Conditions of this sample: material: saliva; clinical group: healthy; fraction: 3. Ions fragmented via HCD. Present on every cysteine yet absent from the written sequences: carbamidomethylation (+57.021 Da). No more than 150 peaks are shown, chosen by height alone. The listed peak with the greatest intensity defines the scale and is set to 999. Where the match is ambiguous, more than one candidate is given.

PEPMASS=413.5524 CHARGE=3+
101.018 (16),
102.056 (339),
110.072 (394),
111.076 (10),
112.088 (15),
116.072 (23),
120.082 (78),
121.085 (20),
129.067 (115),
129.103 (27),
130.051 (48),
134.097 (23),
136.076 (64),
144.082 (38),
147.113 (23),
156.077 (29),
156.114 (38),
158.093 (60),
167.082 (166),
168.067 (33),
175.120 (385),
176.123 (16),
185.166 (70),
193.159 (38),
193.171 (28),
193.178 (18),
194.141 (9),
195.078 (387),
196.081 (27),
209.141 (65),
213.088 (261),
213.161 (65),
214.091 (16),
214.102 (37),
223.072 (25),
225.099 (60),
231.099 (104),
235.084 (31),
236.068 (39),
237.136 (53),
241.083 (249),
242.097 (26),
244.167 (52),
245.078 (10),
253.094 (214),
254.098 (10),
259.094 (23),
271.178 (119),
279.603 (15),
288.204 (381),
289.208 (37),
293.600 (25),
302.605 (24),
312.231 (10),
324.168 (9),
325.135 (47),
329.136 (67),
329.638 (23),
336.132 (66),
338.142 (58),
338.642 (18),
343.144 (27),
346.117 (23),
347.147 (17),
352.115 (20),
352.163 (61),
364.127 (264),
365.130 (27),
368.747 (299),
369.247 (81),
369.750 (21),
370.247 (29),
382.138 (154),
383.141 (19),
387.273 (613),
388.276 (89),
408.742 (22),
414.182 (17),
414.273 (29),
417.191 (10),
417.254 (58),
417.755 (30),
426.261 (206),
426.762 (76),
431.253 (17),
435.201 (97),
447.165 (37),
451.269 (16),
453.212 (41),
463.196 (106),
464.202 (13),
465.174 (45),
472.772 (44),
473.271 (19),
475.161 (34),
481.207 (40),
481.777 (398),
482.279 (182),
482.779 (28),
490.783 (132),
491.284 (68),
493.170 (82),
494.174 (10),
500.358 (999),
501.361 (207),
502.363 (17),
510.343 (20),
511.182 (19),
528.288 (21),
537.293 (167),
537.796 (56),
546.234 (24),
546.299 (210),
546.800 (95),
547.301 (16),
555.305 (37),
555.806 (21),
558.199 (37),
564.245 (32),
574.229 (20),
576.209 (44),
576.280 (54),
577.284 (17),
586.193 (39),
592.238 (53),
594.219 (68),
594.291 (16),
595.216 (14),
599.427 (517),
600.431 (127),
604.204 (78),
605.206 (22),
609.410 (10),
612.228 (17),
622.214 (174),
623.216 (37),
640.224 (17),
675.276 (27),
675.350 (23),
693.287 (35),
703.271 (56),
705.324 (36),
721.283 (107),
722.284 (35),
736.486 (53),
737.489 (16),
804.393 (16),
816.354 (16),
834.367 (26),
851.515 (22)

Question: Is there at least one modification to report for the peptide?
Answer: None to report.

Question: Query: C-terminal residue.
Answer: R, arginine.

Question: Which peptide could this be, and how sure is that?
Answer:
#1 EEEDHVLVLR 0.99

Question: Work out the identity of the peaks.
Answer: y(1) (175.120) | y(2) (288.204) | y(3) (387.273) | y(3)²⁺ (194.141) | y(4) (500.358) | y(5) (599.427) | y(6) (736.486) | y(6)²⁺ (368.747) | y(7) (851.515) | y(7)²⁺ (426.261) | y(8)²⁺ (490.783) | y(9)²⁺ (555.305) | b(2) (259.094) | b(5) (640.224) | y(1)-NH3 (158.093) | y(2)-NH3 (271.178) | y(7)-H2O²⁺ (417.254) | y(8)-H2O²⁺ (481.777) | y(9)-H2O²⁺ (546.299) | b(2)-H2O (241.083) | b(5)-H2O (622.214) | b(6)-H2O (721.283) | b(7)-H2O (834.367) | a(1) (102.056) | a(2) (231.099) | a(5) (612.228) | internal VL-CO (185.166) | internal HV-CO (209.141) | internal VL (213.161) | internal DH-CO (225.099) | internal HV (237.136) | internal ED (245.078) | internal DH (253.094) | internal VLV (312.231) | internal DHV (352.163) | internal EDH-H2O (364.127) | internal EDH (382.138) | internal EDHV (481.207) | internal EEDH (511.182) | imm(H) (110.072) | imm(R-NH3) (112.088) | imm(H) isotope (111.076) | y(1) isotope (176.123) | internal DH isotope (254.098) | y(2) isotope (289.208) | internal EDH-H2O isotope (365.130) | y(6)²⁺ isotope (369.247) | y(6)²⁺ 2nd isotope (369.750) | internal EDH isotope (383.141) | y(3) isotope (388.276) | y(7)-H2O²⁺ isotope (417.755) | y(7)²⁺ isotope (426.762) | y(8)-H2O²⁺ isotope (482.279) | y(8)-H2O²⁺ 2nd isotope (482.779) | y(8)²⁺ isotope (491.284) | y(4) isotope (501.361) | y(4) 2nd isotope (502.363) | y(9)-H2O²⁺ isotope (546.800) | y(9)-H2O²⁺ 2nd isotope (547.301) | y(9)²⁺ isotope (555.806) | y(5) isotope (600.431) | b(5)-H2O isotope (623.216) | b(6)-H2O isotope (722.284) | y(6) isotope (737.489)